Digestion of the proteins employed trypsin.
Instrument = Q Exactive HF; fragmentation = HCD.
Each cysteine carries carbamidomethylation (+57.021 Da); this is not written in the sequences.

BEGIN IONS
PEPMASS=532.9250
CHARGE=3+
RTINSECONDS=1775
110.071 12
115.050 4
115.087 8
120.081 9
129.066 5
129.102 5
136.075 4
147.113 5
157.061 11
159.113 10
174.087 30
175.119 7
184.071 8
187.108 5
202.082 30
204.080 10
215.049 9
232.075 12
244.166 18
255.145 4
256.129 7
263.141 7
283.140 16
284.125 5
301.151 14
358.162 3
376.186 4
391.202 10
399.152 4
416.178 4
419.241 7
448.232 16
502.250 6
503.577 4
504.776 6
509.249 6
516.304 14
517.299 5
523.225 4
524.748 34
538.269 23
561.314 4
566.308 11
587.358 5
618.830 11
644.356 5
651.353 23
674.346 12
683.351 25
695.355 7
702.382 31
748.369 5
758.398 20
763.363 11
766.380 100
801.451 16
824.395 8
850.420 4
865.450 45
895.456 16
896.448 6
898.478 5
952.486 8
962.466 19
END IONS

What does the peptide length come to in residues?
13 residues.

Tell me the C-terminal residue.
Arginine, written R.

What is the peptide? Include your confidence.
ACEDLLHNQPLMR
Probability correct: 99%

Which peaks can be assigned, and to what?
y(1) at 175.119; y(3) at 419.241; y(5) at 644.356; y(6) at 758.398; y(7) at 895.456; y(7) 2+ at 448.232; y(8) 2+ at 504.776; y(9) 2+ at 561.314; y(10) 2+ at 618.830; y(11) 2+ at 683.351; y(12) 2+ at 763.363; y(12) 3+ at 509.249; b(2) at 232.075; y(11)-H2O 2+ at 674.346; a(2) at 204.080; int. EDL at 358.162; imm H at 110.071
Looks chimeric with: NSVDLFM[Oxidation]PK (2+), giving y(1) at 147.113; b(2) at 202.082; y(2) at 244.166; b(3) at 301.151; y(3) at 391.202; b(4) at 416.178; y(4) at 538.269; y(5) at 651.353; y(6) at 766.380; y(7) at 865.450; y(8) at 952.486